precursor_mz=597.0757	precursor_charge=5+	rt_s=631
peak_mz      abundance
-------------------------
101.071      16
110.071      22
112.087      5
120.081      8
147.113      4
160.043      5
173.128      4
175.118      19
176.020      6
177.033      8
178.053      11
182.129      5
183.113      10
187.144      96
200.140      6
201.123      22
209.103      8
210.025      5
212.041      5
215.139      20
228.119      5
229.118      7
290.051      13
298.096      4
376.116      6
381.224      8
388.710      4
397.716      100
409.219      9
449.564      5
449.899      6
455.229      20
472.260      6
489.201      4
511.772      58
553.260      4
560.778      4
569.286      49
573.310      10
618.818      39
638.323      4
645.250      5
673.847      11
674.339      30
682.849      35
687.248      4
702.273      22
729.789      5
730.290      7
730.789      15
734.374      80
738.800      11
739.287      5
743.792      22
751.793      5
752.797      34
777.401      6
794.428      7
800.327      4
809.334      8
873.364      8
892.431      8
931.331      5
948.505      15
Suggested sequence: LSAHC[+57.0215]SC[+57.0215]DSRDNTLQVDIN[+0.9840]GFTTGRR [almost certain]
Error: -3.2 ppm; Intensity explained: 75%; Bonds covered: 13 of 25; From protein: Transforming growth factor beta-1 proprotein (TGFB1, P01137); Residues: 219-244; Taxon: Homo sapiens; Precursor neutral mass: 2980.342 Da
Labelled peaks: 101.071 imm Q, 110.071 imm H, 112.087 imm R-NH3, 120.081 imm F, 173.128 a2, 175.118 y1, 183.113 b2-H2O, 187.144 TL-CO internal, 201.123 b2, 209.103 AH internal, 215.139 TL internal, 229.118 DI internal, 298.096 HC[+57.0215] internal, 381.224 a4, 388.710 y7-H2O²⁺, 397.716 y7²⁺, 409.219 b4, 455.229 y8²⁺, 472.260 y4-NH3, 511.772 y9²⁺, 569.286 y10²⁺, 573.310 y5-NH3, 618.818 y11²⁺, 645.250 b11²⁺, 673.847 y12-H2O²⁺, 674.339 y12-NH3²⁺, 682.849 y12²⁺, 702.273 b12²⁺, 743.792 b13-H2O²⁺, 752.797 b13²⁺, 777.401 y7-NH3, 794.428 y7, 800.327 b14-H2O²⁺, 809.334 b14²⁺, 873.364 b15²⁺, 892.431 y8-NH3, 931.331 b8

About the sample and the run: The biological source of the sample is Homo sapiens. The study examines whether PAD2 enzymatically citrullinates the latency-associated peptide (LAP) of TGF-beta1 and maps the modified arginines. LAP incubated with PAD2 is compared with LAP alone by LC-MS/MS, partly using inclusion-list acquisition. Recorded for this sample: material: recombinant latency-associated peptide of TGF-beta1. Proteins were cut into peptides with trypsin. Acquired with HCD fragmentation.